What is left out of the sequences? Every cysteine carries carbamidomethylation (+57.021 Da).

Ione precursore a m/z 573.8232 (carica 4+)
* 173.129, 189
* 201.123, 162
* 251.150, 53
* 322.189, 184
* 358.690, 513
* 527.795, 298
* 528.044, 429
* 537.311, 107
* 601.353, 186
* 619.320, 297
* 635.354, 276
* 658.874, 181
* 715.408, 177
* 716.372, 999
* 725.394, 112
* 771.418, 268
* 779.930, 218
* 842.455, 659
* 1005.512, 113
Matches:
1) ALHLEAVELDKPRNEVLFAK (confidence 0.90)
Modified residues: none
Monoisotopic mass: 2291.2638 Da
Error: -0.0 ppm
Intensity explained: 46%
Protein: DUF748 domain-containing protein (PP_4704, Q88DW4)
Protein's organism: Pseudomonas putida
Precursor neutral mass: 2291.264 Da
Order not shown by the fragments: A1-L2, L4-A6, L9-D10, R13-K20
Peak identities: 201.12 y2-NH3 | 322.19 b3 | 527.80 y18⁴⁺ | 528.04 y18⁴⁺+i | 537.31 y9²⁺ | 601.35 y10²⁺ | 635.35 b6 | 658.87 b12²⁺ | 715.41 y12²⁺ | 771.42 y13-NH3²⁺ | 779.93 y13²⁺

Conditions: Species of origin: Pseudomonas putida KT2440. Recorded for this sample: strain: PaW85 (KT2440 isogenic); material: whole cells; genotype: truA deletion; medium: M9 glucose + casamino acids; time: mid-log phase. Digestion enzyme: trypsin. Mass spectrometer used: LTQ Orbitrap XL.